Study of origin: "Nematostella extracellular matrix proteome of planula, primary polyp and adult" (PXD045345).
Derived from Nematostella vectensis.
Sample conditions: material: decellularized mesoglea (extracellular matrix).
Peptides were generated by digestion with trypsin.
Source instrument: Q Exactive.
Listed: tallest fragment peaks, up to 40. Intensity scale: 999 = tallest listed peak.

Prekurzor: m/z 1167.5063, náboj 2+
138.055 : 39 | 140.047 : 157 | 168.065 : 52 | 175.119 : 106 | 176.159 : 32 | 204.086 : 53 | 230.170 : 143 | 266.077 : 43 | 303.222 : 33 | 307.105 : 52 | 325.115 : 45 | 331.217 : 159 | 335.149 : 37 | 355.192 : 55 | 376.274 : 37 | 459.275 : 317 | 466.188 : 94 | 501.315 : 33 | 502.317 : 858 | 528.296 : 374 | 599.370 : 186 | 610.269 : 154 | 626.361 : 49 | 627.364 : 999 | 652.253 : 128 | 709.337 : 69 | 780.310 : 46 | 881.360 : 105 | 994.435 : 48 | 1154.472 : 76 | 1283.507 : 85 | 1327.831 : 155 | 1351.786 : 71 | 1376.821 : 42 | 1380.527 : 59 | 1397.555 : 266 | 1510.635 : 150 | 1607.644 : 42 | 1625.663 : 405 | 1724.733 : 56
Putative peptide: (tmt)-TQC(triox)VDINEC(cam)LTQGEMC(cam)R, fairly high, 90%
Modifications: a TMT 6/10/11-plex tag on the N-terminus, trioxidation on C3, carbamidomethylation on C9 and carbamidomethylation on C16
Calculated mass: 2332.9959 Da
Explained intensity: 44%
Cleavages seen: 15 of 16
From protein: Uncharacterized protein (NEMVEDRAFT_v1g11770, A7SBY8)
Precursor neutral mass: 2332.998 Da
Residues the ladder does not order: G13-E14
Peak annotations:
138.055 : 39 "?" | 140.047 : 157 "?" | 168.065 : 52 "?" | 175.119 : 106 "y1" | 176.159 : 32 "?" | 204.086 : 53 "?" | 230.170 : 143 "intact tag" | 266.077 : 43 "?" | 303.222 : 33 "a1" | 307.105 : 52 "?" | 325.115 : 45 "?" | 331.217 : 159 "b1" | 335.149 : 37 "y2" | 355.192 : 55 "?" | 376.274 : 37 "?" | 459.275 : 317 "b2" | 466.188 : 94 "y3" | 501.315 : 33 "?" | 502.317 : 858 "?" | 528.296 : 374 "?" | 599.370 : 186 "?" | 610.269 : 154 "b3" | 626.361 : 49 "?" | 627.364 : 999 "?" | 652.253 : 128 "y5" | 709.337 : 69 "b4" | 780.310 : 46 "y6" | 881.360 : 105 "y7" | 994.435 : 48 "y8" | 1154.472 : 76 "y9" | 1283.507 : 85 "y10" | 1327.831 : 155 "?" | 1351.786 : 71 "?" | 1376.821 : 42 "?" | 1380.527 : 59 "y11-NH3" | 1397.555 : 266 "y11" | 1510.635 : 150 "y12" | 1607.644 : 42 "y13-H2O" | 1625.663 : 405 "y13" | 1724.733 : 56 "y14"